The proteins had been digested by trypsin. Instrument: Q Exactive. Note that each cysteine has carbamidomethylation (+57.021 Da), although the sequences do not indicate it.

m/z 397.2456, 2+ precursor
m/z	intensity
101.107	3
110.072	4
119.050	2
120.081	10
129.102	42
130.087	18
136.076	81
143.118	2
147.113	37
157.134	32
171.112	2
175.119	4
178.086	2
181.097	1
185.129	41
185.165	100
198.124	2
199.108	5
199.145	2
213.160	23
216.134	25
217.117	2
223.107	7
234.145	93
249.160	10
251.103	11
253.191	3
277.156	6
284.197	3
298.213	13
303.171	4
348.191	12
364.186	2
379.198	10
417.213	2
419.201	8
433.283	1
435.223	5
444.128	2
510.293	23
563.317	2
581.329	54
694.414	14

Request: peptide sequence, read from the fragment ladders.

The neutral mass calculated from the precursor m/z 397.2456 and charge 2+ is 792.477 Da.

y series from the C-terminal end, starting value H2O + H+ (19.018):
y1 147.113: +128.095 = K
y2 234.145: +87.032 = S
y4 510.293: +276.148 = possibly L/I + Y
y5 581.329: +71.036 = A
y6 694.414: +113.085 = L/I
Final y -> MH+: 99.07 = V

b series, read from the N-terminus, starting from a proton (1.007):
b2 213.160: +212.153 = possibly L/I + V
b3 284.197: +71.037 = A

From these steps alone: VLA<gap 276.148>SK. Each L may be isoleucine.

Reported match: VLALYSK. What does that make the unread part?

276.148 = LY (calculated 276.147)
Peptide mass: 792.475 Da (calculated).

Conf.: 0.99
Fragment matches: 101.107 imm K | 129.102 y1-H2O | 130.087 y1-NH3 | 136.076 imm Y | 147.113 y1 | 157.134 int(LA-CO) | 185.129 int(LA) | 185.165 a2 | 213.160 b2 | 216.134 y2-H2O | 217.117 y2-NH3 | 223.107 int(YS-CO) | 234.145 y2 | 249.160 int(LY-CO) | 251.103 int(YS) | 277.156 int(LY) | 284.197 b3 | 298.213 int(LAL) | 348.191 int(ALY) | 364.186 int(LYS) | 379.198 y3-H2O | 435.223 int(ALYS) | 510.293 y4 | 563.317 y5-H2O | 581.329 y5 | 694.414 y6